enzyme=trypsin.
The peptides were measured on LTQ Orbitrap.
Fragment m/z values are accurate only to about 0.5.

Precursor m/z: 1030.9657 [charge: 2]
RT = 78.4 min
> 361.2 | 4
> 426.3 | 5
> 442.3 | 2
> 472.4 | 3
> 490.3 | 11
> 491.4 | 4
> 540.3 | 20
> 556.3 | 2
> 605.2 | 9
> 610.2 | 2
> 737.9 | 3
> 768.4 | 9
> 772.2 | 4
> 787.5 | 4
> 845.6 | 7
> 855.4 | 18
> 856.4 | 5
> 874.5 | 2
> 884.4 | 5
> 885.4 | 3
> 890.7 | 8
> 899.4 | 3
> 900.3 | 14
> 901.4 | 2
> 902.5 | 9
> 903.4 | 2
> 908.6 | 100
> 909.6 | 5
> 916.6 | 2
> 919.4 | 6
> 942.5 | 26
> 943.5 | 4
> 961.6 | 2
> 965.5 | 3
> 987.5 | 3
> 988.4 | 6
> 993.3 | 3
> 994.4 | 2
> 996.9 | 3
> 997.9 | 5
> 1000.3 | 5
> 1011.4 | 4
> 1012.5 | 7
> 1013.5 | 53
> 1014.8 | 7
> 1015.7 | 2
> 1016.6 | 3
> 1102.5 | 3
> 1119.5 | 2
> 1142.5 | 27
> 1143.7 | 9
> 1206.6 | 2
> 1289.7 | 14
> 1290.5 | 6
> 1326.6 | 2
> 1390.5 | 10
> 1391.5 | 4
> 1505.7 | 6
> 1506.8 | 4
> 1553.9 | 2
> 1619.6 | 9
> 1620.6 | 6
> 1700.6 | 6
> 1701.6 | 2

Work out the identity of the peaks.
* 361.2 = y3
* 490.3 = y4
* 605.2 = y5
* 768.4 = y6
* 855.4 = y7
* 942.5 = y8
* 1142.5 = y10
* 1289.7 = y11
* 1390.5 = y12
* 1505.7 = y13
* 1619.6 = y14
* 908.6 = y16 2+
* 965.5 = y17 2+
* 442.3 = b4
* 556.3 = b5
* 772.2 = b7
* 919.4 = b8
* 1119.5 = b10
* 1206.6 = b11
* 472.4 = y4-H2O
* 1011.4 = y9-H2O
* 1012.5 = y9-NH3
* 902.5 = b8-NH3
* 1102.5 = b10-NH3
* 491.4 = y4 13C
* 856.4 = y7 13C
* 903.4 = b8-NH3 13C
* 943.5 = y8 13C
* 1143.7 = y10 13C
* 1290.5 = y11 13C
* 1391.5 = y12 13C
* 1506.8 = y13 13C
* 1620.6 = y14 13C

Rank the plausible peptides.
MNPVNDTFLSSSYDESVR
Probability correct: 99%

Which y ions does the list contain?
y3, y4, y5, y6, y7, y8, y10, y11, y12, y13, y14, y16 and y17.

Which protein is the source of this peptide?
COMPASS component SWD2 (SWD2, P36104), residues 121 to 138.